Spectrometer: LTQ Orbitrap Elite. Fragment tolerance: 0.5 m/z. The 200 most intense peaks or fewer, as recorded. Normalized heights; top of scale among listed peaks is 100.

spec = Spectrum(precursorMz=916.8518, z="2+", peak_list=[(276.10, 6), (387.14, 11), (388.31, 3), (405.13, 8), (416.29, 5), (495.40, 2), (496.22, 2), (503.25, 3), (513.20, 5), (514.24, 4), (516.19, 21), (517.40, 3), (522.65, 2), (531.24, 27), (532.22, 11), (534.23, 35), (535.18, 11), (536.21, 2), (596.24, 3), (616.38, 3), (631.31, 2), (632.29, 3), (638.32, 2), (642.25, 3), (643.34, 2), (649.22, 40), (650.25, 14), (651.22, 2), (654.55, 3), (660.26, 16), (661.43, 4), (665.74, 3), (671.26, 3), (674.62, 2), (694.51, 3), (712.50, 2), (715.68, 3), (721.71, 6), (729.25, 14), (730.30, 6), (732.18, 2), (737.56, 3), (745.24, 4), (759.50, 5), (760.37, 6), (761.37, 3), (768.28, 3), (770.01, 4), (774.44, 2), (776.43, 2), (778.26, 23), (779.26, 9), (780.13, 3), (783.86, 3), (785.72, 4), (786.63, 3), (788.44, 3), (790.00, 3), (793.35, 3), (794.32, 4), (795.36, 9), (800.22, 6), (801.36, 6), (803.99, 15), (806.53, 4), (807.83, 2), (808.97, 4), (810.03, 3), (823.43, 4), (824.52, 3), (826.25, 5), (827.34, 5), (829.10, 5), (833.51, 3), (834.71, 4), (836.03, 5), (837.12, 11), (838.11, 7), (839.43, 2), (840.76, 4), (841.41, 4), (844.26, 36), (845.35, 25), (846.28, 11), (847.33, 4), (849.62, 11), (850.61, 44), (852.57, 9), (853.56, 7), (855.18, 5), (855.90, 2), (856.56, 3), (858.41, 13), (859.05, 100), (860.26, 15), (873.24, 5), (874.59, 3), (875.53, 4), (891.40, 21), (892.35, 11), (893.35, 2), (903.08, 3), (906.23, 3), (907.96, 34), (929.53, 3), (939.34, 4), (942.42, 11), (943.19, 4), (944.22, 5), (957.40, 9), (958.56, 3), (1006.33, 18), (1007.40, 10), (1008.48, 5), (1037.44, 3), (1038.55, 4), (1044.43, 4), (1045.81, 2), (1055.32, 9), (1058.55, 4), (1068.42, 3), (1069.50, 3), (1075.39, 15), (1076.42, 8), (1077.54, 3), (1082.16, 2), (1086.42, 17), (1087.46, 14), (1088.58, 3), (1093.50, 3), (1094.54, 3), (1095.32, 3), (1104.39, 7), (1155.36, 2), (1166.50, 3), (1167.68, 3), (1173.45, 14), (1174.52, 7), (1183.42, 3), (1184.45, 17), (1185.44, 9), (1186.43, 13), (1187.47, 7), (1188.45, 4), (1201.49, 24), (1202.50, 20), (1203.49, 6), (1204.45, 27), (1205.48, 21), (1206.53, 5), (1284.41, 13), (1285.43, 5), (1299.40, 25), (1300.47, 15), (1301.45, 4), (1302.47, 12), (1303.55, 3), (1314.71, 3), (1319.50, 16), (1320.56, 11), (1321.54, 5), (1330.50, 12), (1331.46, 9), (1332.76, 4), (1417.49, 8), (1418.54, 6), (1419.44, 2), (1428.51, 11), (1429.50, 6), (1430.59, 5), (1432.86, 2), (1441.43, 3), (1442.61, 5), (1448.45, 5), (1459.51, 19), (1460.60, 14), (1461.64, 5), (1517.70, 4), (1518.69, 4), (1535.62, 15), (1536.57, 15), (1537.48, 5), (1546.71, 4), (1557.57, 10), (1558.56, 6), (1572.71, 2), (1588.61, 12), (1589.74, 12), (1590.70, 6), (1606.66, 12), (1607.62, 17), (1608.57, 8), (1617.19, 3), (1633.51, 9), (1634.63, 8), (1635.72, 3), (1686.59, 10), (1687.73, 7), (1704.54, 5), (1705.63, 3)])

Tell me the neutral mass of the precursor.
Mass (neutral) 1831.689 Da, computed as (m/z − 1.00728) × 2.

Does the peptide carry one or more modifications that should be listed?
Modified: yes (phosphorylation on S7).

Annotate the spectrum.
276.10,y2 +EK
405.13,y3 +E
534.23,y4 +E
649.22,y5 +D
778.26,y6 +E
891.40,y7 +L
1006.33,y8 +D
1173.45,y9 +S(+79.97)
1302.47,y10 +E
1417.49,y11 +D
1633.51,y13 +SE
1704.54,y14 +A
416.29,b4
531.24,b5 +D
660.26,b6 +E
942.42,b8 +S(+79.97)D
1055.32,b9 +L
1184.45,b10 +E
1299.40,b11 +D
1428.51,b12 +E
1557.57,b13 +E
1686.59,b14 +E
387.14,y3-H2O
516.19,y4-H2O
1075.39,y9-H3PO4
1155.36,y9-H2O
1204.45,y10-H3PO4
1284.41,y10-H2O
1319.50,y11-H3PO4
1448.45,y12-H3PO4
1535.62,y13-H3PO4
1606.66,y14-H3PO4
803.99,y14-H3PO4++
513.20,b5-H2O
642.25,b6-H2O
729.25,b7-H3PO4
957.40,b9-H3PO4
1037.44,b9-H2O
1086.42,b10-H3PO4
1166.50,b10-H2O
1201.49,b11-H3PO4
1330.50,b12-H3PO4
1459.51,b13-H3PO4
1588.61,b14-H3PO4
503.25,a5
844.26,b8-H3PO4 or b14++
907.96,parent-H2O++
388.31,y3-H2O iso1
532.22,b5 iso1
535.18,y4 iso1
650.25,y5 iso1
661.43,b6 iso1
779.26,y6 iso1
892.35,y7 iso1
958.56,b9-H3PO4 iso1
1007.40,y8 iso1
1076.42,y9-H3PO4 iso1
1087.46,b10-H3PO4 iso1
1167.68,b10-H2O iso1
1174.52,y9 iso1
1185.44,b10 iso1
1202.50,b11-H3PO4 iso1
1205.48,y10-H3PO4 iso1
1300.47,b11 iso1
1303.55,y10 iso1
1320.56,y11-H3PO4 iso1
1331.46,b12-H3PO4 iso1
1418.54,y11 iso1
1429.50,b12 iso1
1460.60,b13-H3PO4 iso1
1536.57,y13-H3PO4 iso1
1558.56,b13 iso1
1589.74,b14-H3PO4 iso1
1634.63,y13 iso1
1687.73,b14 iso1
1705.63,y14 iso1

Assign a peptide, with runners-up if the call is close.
{"KASEDES(+79.97)DLEDEEEK": "99%"}

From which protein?
DNA replication licensing factor MCM3 (Mcm3, P25206), residues 666 to 680.

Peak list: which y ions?
y2, y3, y4, y5, y6, y7, y8, y9, y10, y11, y13 and y14.